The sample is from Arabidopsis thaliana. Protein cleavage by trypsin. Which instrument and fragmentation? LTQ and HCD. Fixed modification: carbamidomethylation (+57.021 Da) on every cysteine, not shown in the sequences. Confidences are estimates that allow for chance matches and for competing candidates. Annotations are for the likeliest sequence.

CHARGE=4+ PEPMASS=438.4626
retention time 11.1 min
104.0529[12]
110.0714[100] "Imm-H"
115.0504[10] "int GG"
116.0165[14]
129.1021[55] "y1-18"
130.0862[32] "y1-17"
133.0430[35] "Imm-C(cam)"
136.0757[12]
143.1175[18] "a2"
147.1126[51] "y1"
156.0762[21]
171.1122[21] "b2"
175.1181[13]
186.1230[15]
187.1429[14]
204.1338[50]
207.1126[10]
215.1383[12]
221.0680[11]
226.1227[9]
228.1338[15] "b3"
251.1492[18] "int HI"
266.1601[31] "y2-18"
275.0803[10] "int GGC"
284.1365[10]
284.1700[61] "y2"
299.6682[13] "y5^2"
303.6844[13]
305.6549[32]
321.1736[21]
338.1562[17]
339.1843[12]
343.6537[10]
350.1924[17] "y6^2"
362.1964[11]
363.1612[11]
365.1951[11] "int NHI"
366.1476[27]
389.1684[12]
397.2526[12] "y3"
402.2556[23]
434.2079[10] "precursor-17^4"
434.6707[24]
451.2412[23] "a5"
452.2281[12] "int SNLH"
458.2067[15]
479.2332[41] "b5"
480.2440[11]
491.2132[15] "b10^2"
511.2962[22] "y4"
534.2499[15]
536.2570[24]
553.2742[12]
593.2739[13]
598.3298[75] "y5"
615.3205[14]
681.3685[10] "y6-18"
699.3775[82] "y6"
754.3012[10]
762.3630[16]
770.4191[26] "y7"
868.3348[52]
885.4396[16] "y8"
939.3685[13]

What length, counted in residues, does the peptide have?
It has 17 residues.

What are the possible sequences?
1. IGGNHIGGCDATSNLHK, 0.99